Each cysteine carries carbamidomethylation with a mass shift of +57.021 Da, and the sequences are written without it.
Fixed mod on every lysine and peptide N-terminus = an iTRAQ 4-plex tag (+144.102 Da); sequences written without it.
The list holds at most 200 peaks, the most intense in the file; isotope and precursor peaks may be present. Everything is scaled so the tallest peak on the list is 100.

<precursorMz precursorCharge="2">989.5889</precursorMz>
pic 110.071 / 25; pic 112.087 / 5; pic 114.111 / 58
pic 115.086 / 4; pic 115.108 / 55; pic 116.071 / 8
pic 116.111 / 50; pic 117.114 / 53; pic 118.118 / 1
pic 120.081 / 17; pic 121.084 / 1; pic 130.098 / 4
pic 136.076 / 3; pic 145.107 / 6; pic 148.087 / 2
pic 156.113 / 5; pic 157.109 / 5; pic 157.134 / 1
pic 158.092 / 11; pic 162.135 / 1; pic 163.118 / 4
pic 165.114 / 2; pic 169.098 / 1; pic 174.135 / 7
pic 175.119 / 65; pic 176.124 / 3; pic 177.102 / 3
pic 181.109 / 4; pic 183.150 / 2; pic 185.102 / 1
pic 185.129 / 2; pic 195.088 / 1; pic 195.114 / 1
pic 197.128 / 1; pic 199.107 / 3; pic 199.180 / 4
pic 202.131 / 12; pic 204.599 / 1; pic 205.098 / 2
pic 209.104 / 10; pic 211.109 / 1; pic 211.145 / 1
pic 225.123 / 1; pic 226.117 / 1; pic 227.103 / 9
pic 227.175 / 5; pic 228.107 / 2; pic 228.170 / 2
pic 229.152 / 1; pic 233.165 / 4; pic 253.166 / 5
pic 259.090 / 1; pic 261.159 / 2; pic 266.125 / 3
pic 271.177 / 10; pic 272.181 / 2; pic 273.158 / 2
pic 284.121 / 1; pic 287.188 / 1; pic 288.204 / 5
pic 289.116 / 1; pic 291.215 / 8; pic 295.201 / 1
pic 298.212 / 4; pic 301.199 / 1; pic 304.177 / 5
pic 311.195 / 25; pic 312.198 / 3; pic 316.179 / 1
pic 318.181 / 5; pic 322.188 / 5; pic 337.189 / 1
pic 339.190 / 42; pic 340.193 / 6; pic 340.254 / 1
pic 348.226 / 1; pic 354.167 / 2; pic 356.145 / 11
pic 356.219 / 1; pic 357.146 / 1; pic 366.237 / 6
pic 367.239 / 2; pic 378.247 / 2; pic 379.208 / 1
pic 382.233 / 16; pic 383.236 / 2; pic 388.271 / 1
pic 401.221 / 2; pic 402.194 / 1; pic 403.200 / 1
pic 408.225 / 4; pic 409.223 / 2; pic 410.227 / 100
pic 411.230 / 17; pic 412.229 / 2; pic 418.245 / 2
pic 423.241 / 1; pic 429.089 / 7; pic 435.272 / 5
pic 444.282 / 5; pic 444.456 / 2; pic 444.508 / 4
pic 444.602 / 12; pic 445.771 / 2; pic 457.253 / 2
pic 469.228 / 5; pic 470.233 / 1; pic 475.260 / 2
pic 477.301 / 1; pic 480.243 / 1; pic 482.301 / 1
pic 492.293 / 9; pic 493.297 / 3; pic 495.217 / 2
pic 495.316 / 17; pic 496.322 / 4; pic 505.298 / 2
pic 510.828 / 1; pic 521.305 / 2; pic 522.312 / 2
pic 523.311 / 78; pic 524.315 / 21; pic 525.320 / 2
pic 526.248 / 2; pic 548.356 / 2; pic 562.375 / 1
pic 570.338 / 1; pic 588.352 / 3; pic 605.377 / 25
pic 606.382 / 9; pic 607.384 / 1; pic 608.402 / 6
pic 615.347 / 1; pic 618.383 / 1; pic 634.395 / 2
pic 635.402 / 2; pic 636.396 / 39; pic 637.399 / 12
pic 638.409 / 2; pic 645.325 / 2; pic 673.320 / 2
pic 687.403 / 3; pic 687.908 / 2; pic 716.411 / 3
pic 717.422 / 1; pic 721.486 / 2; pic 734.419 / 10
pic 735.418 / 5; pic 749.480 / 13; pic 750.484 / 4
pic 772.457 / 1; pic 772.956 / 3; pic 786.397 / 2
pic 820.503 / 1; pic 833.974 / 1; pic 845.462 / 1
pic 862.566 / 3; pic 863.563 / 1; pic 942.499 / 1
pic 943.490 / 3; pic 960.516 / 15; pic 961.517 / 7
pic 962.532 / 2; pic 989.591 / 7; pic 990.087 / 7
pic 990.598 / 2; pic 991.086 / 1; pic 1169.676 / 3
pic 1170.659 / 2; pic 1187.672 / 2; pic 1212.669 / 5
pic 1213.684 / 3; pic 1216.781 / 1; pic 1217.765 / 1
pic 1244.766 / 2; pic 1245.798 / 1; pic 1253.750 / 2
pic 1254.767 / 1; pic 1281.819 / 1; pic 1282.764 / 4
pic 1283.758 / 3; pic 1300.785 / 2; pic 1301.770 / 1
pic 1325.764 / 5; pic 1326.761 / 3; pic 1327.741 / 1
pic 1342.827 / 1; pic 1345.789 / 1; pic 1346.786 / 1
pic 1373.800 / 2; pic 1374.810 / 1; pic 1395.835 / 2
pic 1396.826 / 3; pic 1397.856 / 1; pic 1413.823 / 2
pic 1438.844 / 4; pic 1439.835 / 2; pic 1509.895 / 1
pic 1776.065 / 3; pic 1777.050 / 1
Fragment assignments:
m/z 175.119: y1
m/z 288.204: y2
m/z 435.272: y3
m/z 492.293: y4
m/z 605.377: y5
m/z 734.419: y6
m/z 960.516: y8
m/z 820.503: y14++
m/z 202.131: b1
m/z 339.190: b2
m/z 410.227: b3
m/z 523.311: b4
m/z 636.396: b5
m/z 749.480: b6
m/z 862.566: b7
m/z 1244.766: b10
m/z 1373.800: b11
m/z 687.403: b11++
m/z 772.457: b13++
m/z 157.109: y1-H2O
m/z 158.092: y1-NH3
m/z 271.177: y2-NH3
m/z 418.245: y3-NH3
m/z 588.352: y5-NH3
m/z 716.411: y6-H2O
m/z 942.499: y8-H2O
m/z 943.490: y8-NH3
m/z 1212.669: y10-NH3
m/z 1325.764: y11-NH3
m/z 1438.844: y12-NH3
m/z 505.298: b4-H2O
m/z 618.383: b5-H2O
m/z 174.135: a1
m/z 311.195: a2
m/z 382.233: a3
m/z 495.316: a4
m/z 608.402: a5
m/z 721.486: a6
m/z 1216.781: a10
m/z 989.591: p++
m/z 157.134: AL-CO internal
m/z 177.102: GF-CO internal
m/z 181.109: HA-CO internal
m/z 185.129: AL internal
m/z 199.107: PE-CO internal
m/z 199.180: LL-CO internal
m/z 205.098: GF internal
m/z 209.104: HA internal
m/z 227.103: PE internal
m/z 227.175: LL internal
m/z 233.165: FL-CO internal
m/z 259.090: EE internal
m/z 261.159: FL internal
m/z 298.212: ALL internal
m/z 318.181: LGF internal
m/z 322.188: HAL internal
m/z 340.254: LLI internal
m/z 356.145: PEE internal
m/z 367.239: LRP internal
m/z 469.228: PEEL internal
m/z 526.248: PEELG internal
m/z 673.320: PEELGF internal
m/z 110.071: Imm-H
m/z 112.087: Imm-R-NH3
m/z 120.081: Imm-F
m/z 145.107: cleaved tag
m/z 114.111: reporter ion
m/z 115.108: reporter ion
m/z 116.111: reporter ion
m/z 117.114: reporter ion
m/z 118.118: reporter ion isotope
m/z 121.084: Imm-F isotope
m/z 176.124: y1 isotope
m/z 228.107: PE internal isotope
m/z 272.181: y2-NH3 isotope
m/z 312.198: a2 isotope
m/z 340.193: b2 isotope
m/z 357.146: PEE internal isotope
m/z 383.236: a3 isotope
m/z 411.230: b3 isotope
m/z 412.229: b3 2nd isotope
m/z 470.233: PEEL internal isotope
m/z 493.297: y4 isotope
m/z 496.322: a4 isotope
m/z 524.315: b4 isotope
m/z 525.320: b4 2nd isotope
m/z 606.382: y5 isotope
m/z 607.384: y5 2nd isotope
m/z 637.399: b5 isotope
m/z 638.409: b5 2nd isotope
m/z 687.908: b11++ isotope
m/z 717.422: y6-H2O isotope
m/z 735.418: y6 isotope
m/z 750.484: b6 isotope
m/z 863.563: b7 isotope
m/z 961.517: y8 isotope
m/z 962.532: y8 2nd isotope
m/z 990.087: p++ isotope
m/z 990.598: p++ 2nd isotope
m/z 991.086: p++ 3rd isotope
m/z 1213.684: y10-NH3 isotope
m/z 1217.765: a10 isotope
m/z 1326.761: y11-NH3 isotope
m/z 1374.810: b11 isotope
m/z 1439.835: y12-NH3 isotope
Best hit: GHALLILRPEELGFLR 99%
Calculated mass: 1977.1646 Da; Error: -0.7 ppm; Bond coverage: 14 of 15; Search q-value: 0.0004; Source protein: ATP-dependent RNA helicase DDX18 (DDX18, Q9NVP1); Location: 524-539; Organism: Homo sapiens; Measured neutral mass: 1977.163 Da; Stretches of unproven order: P9-E10

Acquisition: Biological source: Homo sapiens. The proteins had been digested by trypsin. Instrument = LTQ Orbitrap Velos.